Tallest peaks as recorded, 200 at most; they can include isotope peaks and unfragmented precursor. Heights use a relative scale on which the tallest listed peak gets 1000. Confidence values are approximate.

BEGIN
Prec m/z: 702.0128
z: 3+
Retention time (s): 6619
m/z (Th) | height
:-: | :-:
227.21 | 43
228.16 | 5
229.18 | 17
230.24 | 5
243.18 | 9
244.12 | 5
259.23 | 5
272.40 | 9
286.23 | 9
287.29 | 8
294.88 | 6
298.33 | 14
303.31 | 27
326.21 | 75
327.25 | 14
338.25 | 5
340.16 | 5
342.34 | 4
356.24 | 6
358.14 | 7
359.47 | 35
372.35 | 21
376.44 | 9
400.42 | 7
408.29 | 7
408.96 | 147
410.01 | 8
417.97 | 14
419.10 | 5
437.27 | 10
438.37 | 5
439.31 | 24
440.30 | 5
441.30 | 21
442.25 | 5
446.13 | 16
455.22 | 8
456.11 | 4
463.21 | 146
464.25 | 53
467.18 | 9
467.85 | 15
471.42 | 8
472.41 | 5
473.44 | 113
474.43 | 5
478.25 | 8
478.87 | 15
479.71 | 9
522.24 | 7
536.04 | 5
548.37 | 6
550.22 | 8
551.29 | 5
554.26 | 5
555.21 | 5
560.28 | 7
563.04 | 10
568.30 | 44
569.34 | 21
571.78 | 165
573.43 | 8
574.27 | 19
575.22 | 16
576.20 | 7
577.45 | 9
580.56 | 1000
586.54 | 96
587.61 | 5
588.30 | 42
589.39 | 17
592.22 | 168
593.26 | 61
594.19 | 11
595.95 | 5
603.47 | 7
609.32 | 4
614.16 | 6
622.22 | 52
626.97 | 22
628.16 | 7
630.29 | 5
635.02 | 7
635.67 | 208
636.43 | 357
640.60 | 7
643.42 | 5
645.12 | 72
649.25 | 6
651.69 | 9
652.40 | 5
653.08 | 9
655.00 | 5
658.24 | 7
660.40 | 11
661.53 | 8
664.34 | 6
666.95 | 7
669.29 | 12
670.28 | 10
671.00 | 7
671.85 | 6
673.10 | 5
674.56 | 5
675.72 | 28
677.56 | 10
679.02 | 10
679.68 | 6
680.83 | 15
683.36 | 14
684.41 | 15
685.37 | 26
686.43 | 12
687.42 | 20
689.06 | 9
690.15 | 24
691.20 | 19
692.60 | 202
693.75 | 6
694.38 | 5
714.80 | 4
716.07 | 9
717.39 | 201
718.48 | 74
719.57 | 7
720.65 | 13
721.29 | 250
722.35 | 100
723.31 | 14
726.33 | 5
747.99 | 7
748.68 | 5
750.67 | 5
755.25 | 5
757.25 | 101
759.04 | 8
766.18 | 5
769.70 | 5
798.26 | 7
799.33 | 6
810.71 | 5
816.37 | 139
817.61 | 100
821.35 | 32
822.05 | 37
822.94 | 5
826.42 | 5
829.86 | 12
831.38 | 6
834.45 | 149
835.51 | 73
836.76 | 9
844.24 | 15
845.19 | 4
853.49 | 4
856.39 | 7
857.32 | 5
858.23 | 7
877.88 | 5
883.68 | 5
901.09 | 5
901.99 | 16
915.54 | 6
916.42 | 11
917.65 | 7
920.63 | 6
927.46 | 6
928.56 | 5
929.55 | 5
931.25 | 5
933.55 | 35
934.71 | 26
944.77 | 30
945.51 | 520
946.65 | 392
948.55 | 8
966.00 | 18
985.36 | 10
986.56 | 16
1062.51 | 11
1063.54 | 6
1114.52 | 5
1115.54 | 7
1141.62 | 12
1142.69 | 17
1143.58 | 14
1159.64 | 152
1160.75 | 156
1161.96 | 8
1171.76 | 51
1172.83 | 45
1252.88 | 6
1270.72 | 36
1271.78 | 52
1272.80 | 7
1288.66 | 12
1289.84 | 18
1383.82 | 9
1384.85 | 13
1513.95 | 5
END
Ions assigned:
303.31	y2
441.30	b3
442.25	b3+i
463.21	y3
464.25	y3+i
473.44	b7^2
580.56	y9^2
586.54	b9^2
588.30	b4
589.39	b4+i
592.22	y4
593.26	y4+i
626.97	b10-H2O^2
635.67	b10^2 or y10-H2O^2
685.37	y11-H2O^2
692.60	b11^2
717.39	b5
718.48	b5+i
721.29	y5
722.35	y5+i
757.25	b12^2
816.37	b6 or y6-H2O
821.35	b13^2
834.45	y6
835.51	y6+i
933.55	y7
934.71	y7+i
945.51	b7
946.65	b7+i
1159.64	y9
1270.72	b10
Suggested sequence: [+229.1629]-GPGFEVEPEVLEEC[+57.0215]QR 99%
Mods: a TMT 6/10/11-plex tag on the N-terminus and carbamidomethylation on C14; Elemental formula: C88[13C]4H143N22[15N]O31S; Calculated mass: 2103.0146 Da; Backbone bonds with an ion: 10 of 15; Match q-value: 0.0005; Protein match: ornithine carbamoyltransferase (PAPYR_1385, A0ABQ8UXT3); Residues: 183-198; Protein's organism: Paratrimastix pyriformis; Observed mass: 2103.017 Da; Specificity: one end was not made by the enzyme

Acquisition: The origin of the sample is Paratrimastix pyriformis. Sample details: material: cells; tmt channels: differential centrifugation subcellular fractions (LOPIT). The digestion used trypsin. Mass spectrometer Orbitrap Fusion, fragmentation CID. Fragments were measured at unit resolution, so match them within 0.5 m/z.